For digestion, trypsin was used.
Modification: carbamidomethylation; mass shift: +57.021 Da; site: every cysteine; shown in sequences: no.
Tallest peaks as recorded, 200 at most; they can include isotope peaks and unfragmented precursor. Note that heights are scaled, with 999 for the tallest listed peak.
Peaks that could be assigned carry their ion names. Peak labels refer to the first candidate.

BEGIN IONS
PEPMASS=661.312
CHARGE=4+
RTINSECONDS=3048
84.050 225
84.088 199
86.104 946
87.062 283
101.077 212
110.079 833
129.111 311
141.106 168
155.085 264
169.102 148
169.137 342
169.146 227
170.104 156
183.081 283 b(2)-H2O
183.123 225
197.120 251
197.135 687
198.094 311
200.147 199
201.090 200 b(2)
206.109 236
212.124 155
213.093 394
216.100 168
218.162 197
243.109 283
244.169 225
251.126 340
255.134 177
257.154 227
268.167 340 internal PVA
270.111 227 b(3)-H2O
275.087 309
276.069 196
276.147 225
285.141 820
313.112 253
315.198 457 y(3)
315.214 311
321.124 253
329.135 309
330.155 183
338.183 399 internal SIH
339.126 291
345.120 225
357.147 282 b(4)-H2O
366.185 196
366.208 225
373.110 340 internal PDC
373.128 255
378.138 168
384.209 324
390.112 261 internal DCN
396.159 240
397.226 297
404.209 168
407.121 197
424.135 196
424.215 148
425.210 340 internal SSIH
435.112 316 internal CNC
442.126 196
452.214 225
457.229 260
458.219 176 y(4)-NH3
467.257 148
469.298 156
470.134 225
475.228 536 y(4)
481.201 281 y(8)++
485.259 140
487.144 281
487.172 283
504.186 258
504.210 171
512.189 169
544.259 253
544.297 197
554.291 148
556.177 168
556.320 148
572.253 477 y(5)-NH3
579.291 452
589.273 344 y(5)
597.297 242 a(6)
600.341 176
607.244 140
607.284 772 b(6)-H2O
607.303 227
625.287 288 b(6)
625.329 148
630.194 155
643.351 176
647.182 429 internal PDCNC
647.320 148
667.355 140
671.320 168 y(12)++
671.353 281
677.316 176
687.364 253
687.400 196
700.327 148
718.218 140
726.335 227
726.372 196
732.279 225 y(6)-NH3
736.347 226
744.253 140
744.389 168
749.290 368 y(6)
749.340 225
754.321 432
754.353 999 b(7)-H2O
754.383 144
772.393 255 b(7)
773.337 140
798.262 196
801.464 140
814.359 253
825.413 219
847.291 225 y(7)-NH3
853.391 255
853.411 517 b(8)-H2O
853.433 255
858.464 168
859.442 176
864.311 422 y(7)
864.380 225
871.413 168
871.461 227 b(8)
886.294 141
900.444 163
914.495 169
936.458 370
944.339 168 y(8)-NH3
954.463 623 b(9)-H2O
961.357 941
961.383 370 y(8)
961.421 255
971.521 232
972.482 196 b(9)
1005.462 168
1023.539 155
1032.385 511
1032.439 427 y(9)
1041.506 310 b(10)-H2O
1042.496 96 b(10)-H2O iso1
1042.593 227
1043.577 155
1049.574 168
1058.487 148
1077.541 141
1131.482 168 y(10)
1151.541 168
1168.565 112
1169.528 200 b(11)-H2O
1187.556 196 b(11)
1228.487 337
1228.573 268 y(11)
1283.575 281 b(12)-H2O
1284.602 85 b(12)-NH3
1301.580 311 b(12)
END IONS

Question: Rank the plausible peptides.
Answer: EASSIHFVTSQNIPVAPDCNCPAK
Confidence in the match: 0.99

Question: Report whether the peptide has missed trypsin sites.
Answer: There are none.